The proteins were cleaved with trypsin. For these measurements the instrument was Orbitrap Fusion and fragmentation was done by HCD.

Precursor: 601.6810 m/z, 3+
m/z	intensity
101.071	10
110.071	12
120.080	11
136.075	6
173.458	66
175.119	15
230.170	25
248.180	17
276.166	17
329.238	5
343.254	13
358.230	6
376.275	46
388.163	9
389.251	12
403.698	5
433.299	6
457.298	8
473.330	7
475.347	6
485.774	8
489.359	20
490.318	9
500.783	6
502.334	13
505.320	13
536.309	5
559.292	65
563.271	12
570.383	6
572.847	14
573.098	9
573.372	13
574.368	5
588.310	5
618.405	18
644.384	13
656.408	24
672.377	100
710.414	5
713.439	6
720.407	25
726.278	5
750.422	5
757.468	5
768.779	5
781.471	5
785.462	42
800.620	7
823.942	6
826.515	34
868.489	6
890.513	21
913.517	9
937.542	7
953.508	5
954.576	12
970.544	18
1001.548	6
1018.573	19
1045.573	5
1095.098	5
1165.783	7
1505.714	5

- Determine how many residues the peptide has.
  The peptide is 14 residues long.

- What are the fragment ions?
  - y1+, 175.12
- y2+, 276.17
- y3+, 389.25
- y4+, 502.33
- y5+, 573.37
- y6+, 720.41
- y8+, 890.51
- y9+, 1018.57
- b3+, 559.29
- b4+, 672.38
- b5+, 785.46
- b6+, 913.52
- b7+, 970.54
- y6-CH4SO+, 656.41
- y8-CH4SO+, 826.52
- y9-CH4SO+, 954.58
- y9-NH3+, 1001.55
- y9-H2O++, 500.78
- b7-NH3+, 953.51
- a4+, 644.38
- a5+, 757.47
- imm Q, 101.07
- intact tag, 230.17

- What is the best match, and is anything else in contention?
  [TMT6plex]-EAEIIQGIM[Oxidation]ALLTR (0.99)

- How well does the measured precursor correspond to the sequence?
  Theoretical m/z 601.6798; mass error +2.1 ppm.

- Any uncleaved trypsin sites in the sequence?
  The peptide contains none.

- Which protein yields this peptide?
  Tektin-1 (TEKT1, Q969V4), residues 139 to 152.